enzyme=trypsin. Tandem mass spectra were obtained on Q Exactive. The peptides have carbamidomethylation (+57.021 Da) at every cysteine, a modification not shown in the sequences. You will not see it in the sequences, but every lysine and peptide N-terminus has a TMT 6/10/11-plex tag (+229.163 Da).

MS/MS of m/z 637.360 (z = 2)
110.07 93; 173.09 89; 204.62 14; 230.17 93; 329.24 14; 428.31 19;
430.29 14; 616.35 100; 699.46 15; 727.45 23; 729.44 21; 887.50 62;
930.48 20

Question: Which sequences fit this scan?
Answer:
1. VTGEITGLTPG 0.99

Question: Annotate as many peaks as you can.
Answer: [(173.09, "y2"), (230.17, "whole tag"), (329.24, "b1"), (430.29, "b2"), (616.35, "b4"), (729.44, "b5"), (887.50, "b7")]

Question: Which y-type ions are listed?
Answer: y2.